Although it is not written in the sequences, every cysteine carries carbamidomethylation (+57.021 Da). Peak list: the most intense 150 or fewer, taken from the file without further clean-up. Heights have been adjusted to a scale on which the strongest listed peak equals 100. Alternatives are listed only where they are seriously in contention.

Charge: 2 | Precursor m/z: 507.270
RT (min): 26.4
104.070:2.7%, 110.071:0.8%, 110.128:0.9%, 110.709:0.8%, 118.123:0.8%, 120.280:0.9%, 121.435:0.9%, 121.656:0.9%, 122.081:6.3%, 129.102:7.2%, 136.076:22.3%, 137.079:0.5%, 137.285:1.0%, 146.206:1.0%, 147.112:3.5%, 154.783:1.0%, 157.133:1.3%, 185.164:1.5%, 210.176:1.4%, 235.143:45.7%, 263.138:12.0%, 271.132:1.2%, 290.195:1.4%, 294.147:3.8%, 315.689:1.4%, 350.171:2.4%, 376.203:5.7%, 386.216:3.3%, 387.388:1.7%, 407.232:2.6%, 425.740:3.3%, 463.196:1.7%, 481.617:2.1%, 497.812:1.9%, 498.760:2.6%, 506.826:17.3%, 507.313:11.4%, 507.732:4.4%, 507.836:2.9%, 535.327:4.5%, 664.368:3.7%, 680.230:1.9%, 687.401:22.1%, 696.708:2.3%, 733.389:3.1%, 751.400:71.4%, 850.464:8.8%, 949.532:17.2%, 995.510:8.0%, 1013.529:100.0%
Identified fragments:
- y(1), 147.112
- y(2), 294.147
- y(3), 407.232
- y(4), 535.327
- y(5), 664.368
- y(6), 751.400
- y(6)++, 376.203
- y(7), 850.464
- y(7)++, 425.740
- b(2), 263.138
- b(3), 350.171
- y(1)-H2O, 129.102
- y(6)-CH4SO, 687.401
- y(6)-H2O, 733.389
- a(2), 235.143
- precursor-NH3++, 498.760
- precursor, 1013.529
- Y immonium, 136.076
- Y immonium iso1, 137.079
Peptide candidates:
1. YVSEKIM(ox)K (confidence 99%)
Modifications: oxidation on M7 | Chemical formula: C45H76N10O14S | Monoisotopic mass: 1012.5263 Da | Share of listed intensity explained: 76% | Cleavages seen: 7 of 7 | From protein: 60S ribosome subunit biogenesis protein NIP7 homolog (NIP7, Q9Y221) | Taxon: Homo sapiens | Residues whose order the peaks leave open: none

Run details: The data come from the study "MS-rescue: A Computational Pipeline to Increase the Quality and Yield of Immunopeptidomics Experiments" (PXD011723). organism=Homo sapiens. Conditions of this sample: strain: Jurkat; material: cells; health: T-cell acute lymphoblastic leukemia; treatment: lysis with sodium deoxycholate; dose: 0.25% (w/v); extract: HLA class I immunoprecipitation (W6/32); fraction: pooled odd fractions. No protease was used to prepare these peptides. MS/MS acquired on Orbitrap Fusion Lumos.